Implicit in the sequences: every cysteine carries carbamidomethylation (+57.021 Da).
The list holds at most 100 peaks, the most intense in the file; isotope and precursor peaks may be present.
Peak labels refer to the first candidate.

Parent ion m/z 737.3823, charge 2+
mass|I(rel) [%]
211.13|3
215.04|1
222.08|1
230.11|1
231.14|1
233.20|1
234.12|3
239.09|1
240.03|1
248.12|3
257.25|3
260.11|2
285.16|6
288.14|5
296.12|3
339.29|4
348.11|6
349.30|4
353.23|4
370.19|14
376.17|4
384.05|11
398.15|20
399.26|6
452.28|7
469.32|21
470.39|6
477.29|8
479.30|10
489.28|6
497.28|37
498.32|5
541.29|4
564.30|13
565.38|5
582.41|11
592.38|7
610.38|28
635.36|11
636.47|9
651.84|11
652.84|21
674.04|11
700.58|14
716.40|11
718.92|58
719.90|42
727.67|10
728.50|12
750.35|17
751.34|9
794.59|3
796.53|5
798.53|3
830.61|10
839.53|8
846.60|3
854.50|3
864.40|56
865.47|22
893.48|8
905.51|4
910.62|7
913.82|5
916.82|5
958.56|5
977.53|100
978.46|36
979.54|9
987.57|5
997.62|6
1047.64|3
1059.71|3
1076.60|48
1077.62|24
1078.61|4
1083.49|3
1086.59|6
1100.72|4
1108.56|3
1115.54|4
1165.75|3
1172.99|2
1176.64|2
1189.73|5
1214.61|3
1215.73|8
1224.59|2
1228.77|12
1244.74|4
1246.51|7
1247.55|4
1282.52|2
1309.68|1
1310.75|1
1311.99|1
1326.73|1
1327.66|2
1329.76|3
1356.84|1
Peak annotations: 234.12 = y(2), 348.11 = y(4), 477.29 = y(5), 564.30 = y(6), 635.36 = y(7), 750.35 = y(8), 864.40 = y(9), 977.53 = y(10), 489.28 = y(10)^2, 1076.60 = y(11), 1189.73 = y(12), 285.16 = b(4), 398.15 = b(5), 497.28 = b(6), 610.38 = b(7), 839.53 = b(9), 910.62 = b(10), 997.62 = b(11), 1327.66 = b(15), 479.30 = b(6)-H2O, 592.38 = b(7)-H2O, 893.48 = b(10)-NH3, 1108.56 = b(12)-H2O, 1309.68 = b(15)-H2O, 257.25 = a(4), 370.19 = a(5), 469.32 = a(6), 582.41 = a(7), 728.50 = p-H2O^2, 399.26 = b(5)+i, 498.32 = b(6)+i, 565.38 = y(6)+i, 751.34 = y(8)+i, 865.47 = y(9)+i, 978.46 = y(10)+i, 1077.62 = y(11)+i
Assignment: GGIGLVINDASEGGSK
Probability: 99%
Elemental formula: C61H104N18O24
Calculated mass: 1472.7471 Da
Error: +2.0 ppm
Explained intensity: 60%
Cleavages seen: 11 of 15
Order taken from the database: G1-G4

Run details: Organism of origin: Populus tremula x Populus alba. The study asks whether poplar LYM2 paralogs and PcLYM2-2 splice variants are made as proteins and bind chitin. Leaf protein extracts of soil-grown grey poplar were enriched on chitin magnetic beads, and the pull-downs were separated by SDS-PAGE, digested in-gel and analysed by LC-MS/MS; there is no control group. Recorded for this sample: strain: INRA 717-1B4; material: leaf; extract: chitin bead affinity pull-down, SDS-PAGE gel slice in-gel tryptic digest. Proteins were subjected to digestion with trypsin. Measured on LTQ Orbitrap Velos. MS2 resolution: low (0.5 m/z tolerance).